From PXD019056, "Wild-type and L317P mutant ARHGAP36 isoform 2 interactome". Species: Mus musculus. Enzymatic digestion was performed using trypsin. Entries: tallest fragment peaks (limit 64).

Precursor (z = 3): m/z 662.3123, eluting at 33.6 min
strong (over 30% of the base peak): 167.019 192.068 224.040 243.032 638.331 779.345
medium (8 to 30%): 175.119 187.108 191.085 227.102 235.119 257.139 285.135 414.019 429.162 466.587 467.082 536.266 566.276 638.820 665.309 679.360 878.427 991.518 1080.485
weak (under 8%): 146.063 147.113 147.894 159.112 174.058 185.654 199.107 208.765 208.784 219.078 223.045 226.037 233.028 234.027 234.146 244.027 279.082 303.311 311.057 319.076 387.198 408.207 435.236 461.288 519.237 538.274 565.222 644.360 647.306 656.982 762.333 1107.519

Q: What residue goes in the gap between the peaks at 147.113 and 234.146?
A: The spacing comes out at 87.033. That corresponds to serine (S), residue mass 87.032.

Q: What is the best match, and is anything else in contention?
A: MSPHLLPESDVNEQSSSK
How sure: 0.99

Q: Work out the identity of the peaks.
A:
  779.345 y7
  679.360 b6
  566.276 b5
  878.427 y8
  665.309 y6
  191.085 a2
  429.162 internal PESD
  536.266 y5
  1080.485 y10
  227.102 b4^2
  408.207 y4
  1107.519 b10
  461.288 internal PHLL
  234.146 y2
  762.333 y7-17
  147.113 y1
  647.306 y6-18
  219.078 b2
  519.237 y5-17
  435.236 internal SPHL

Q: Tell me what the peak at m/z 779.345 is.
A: The identity of the m/z 779.345 peak is y7: the last 7 residues (NEQSSSK), charge 1+.

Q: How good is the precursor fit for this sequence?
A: The computed m/z is 662.3142; the error is therefore -2.9 ppm.

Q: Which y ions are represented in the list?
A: y1, y2, y4, y5, y6, y7, y8 and y10.

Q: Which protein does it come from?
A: Processing of 1, ribonuclease P/MRP family, (S. cerevisiae) (Pop1, Q8K205), residues 61 to 78.